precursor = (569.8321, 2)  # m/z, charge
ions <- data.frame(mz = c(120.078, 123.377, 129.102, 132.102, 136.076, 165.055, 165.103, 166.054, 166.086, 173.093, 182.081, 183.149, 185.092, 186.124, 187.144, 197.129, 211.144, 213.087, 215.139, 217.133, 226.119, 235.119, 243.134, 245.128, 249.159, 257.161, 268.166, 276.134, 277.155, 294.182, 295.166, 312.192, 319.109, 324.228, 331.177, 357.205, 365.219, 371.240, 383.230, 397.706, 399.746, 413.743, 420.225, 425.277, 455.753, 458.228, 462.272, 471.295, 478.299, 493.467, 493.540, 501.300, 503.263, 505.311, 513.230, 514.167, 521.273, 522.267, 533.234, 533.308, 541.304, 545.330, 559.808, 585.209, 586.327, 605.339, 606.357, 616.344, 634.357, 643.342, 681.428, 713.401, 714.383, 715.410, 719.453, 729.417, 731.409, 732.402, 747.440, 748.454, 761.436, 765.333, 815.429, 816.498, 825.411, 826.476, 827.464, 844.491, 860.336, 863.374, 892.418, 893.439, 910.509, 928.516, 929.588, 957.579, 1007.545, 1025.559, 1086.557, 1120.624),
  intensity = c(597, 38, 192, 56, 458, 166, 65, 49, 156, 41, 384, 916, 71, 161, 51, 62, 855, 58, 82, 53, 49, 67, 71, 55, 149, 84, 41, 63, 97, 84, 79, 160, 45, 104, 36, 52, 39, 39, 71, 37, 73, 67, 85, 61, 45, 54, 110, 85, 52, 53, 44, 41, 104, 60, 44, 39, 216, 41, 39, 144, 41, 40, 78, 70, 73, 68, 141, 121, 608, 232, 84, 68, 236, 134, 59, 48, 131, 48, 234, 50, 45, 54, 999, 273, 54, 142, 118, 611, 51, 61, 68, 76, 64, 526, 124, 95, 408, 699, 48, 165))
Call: LPLTAGKYLY
Match probability: 99%
Lower-ranked matches: none close
Modified residues: none | Molecular formula: C56H87N11O14 | Mass error: +5.5 ppm | Explained intensity: 60% | Backbone bonds with an ion: 9 of 9 | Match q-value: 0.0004 | Taxon: Homo sapiens | Observed mass: 1137.650 Da | Order not shown by the fragments: none
Ions assigned:
mz,ion
815.43,y7
183.15,a2
211.14,b2
1025.56,y9
844.49,b8
928.52,y8
136.08,immonium Y
1007.55,y9-H2O
182.08,y1
816.50,a8
714.38,y6
643.34,y5
186.12,int(GK)
312.19,int(PLT)
826.48,b8-H2O
929.59,a9
827.46,b8-NH3
462.27,int(GKYL)
324.23,b3
277.16,y2-H2O
957.58,b9
420.23,int(AGKY)
257.16,int(AGK)
681.43,b7
294.18,int(PLT-H2O)
215.14,int(LT)
295.17,y2
586.33,y4
383.23,int(PLTA)
413.74,b8-H2O(2+)
910.51,y8-H2O
197.13,int(LT-H2O)
425.28,b4
458.23,y3
478.30,b5-H2O
187.14,int(LT-CO)
455.75,y8-H2O(2+)
173.09,int(TA)

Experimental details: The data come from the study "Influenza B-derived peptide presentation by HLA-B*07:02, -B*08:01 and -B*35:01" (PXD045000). The sample under study is from Homo sapiens. Cryomilled cell lysis, HLA-I immunoaffinity purification with W6/32, acid elution, RP-HPLC fractionation pooled into 9 pools, iRT peptides spiked; DDA LC-MS/MS on Q Exactive Plus. Conditions of this sample: strain: C1R.B*35:01; material: B-lymphoblastoid cells; genotype: transfected with HLA-B*35:01; treatment: uninfected; extract: HLA class I peptides immunopurified with W6/32 antibody; fraction: pool 4. The samples were not digested with a protease.